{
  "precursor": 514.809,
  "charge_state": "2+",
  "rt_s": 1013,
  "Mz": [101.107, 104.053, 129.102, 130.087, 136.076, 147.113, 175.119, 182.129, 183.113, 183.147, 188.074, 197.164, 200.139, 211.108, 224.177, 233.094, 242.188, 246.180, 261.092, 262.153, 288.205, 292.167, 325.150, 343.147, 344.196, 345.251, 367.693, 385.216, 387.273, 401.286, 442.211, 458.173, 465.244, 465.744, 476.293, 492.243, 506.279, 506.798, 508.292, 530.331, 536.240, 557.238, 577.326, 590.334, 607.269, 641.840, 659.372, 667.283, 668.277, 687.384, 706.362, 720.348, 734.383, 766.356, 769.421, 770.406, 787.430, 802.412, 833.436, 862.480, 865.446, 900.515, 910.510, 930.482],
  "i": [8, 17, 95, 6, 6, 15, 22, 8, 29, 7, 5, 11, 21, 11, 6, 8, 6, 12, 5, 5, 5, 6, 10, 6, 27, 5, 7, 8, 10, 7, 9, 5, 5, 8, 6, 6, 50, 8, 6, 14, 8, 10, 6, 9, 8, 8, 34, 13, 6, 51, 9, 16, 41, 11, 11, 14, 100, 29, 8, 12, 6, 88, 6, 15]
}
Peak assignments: a1 = 101.107, y1 = 175.119, b2-H2O = 224.177, b2 = 242.188, y2 = 288.205, y6-H2O(2+) = 385.216, y3 = 401.286, y4 = 530.331, y5 = 659.372, y6-H2O = 769.421, y6-NH3 = 770.406, y6 = 787.430, y7 = 900.515
Possible peptides:
1) KLQEELLR (50%)
2) KIQEELLR (50%)

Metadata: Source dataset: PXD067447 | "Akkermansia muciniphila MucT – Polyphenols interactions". The sample was taken from Akkermansia muciniphila ATCC BAA-835. The sample was digested using trypsin. For these measurements the instrument was Orbitrap Exploris 480 and fragmentation was done by HCD.